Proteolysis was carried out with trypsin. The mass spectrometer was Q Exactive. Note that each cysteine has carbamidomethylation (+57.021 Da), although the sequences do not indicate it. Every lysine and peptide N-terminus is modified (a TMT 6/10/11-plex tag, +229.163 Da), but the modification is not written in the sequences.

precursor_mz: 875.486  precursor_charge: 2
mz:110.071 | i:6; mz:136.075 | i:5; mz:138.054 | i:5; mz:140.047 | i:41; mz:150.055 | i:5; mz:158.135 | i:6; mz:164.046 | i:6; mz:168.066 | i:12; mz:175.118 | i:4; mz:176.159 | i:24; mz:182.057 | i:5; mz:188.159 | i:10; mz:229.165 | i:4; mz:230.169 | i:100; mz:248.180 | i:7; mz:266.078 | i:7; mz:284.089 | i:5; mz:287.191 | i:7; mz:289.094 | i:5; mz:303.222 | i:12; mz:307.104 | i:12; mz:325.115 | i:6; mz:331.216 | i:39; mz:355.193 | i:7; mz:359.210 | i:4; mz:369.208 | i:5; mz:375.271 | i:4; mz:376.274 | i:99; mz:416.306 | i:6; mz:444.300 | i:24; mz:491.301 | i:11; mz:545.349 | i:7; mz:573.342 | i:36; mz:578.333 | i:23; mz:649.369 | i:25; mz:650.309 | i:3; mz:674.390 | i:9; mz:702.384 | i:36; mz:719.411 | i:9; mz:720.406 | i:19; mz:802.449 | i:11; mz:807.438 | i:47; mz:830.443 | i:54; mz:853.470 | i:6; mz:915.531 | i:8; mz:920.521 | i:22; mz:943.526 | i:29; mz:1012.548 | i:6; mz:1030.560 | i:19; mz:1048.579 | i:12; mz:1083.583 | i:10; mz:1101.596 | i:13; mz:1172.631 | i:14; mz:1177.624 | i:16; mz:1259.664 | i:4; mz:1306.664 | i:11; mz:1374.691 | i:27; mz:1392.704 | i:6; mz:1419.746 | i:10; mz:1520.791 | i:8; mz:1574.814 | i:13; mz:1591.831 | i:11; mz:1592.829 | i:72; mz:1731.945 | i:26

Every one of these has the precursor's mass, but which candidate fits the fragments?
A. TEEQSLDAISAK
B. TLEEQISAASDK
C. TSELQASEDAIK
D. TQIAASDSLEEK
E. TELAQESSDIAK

Option B: TLEEQISAASDK. b and y ions matched in the spectrum: 4 for A, 22 for B, 4 for C, 4 for D and 6 for E.

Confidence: high
What each peak is: 376.274 y1 +K | 491.301 y2 +D | 578.333 y3 +S | 649.369 y4 +A | 720.406 y5 +A | 807.438 y6 +S | 920.521 y7 +I | 1048.579 y8 +Q | 1177.624 y9 +E | 1306.664 y10 +E | 1419.746 y11 +L | 331.216 b1 +T | 444.300 b2 +L | 573.342 b3 +E | 702.384 b4 +E | 830.443 b5 +Q | 943.526 b6 +I | 1030.560 b7 +S | 1101.596 b8 +A | 1172.631 b9 +A | 1259.664 b10 +S | 1374.691 b11 +D | 1012.548 b7-H2O | 1083.583 b8-H2O | 303.222 a1 | 416.306 a2 | 545.349 a3 | 674.390 a4 | 802.449 a5 | 915.531 a6 | 230.169 cleaved tag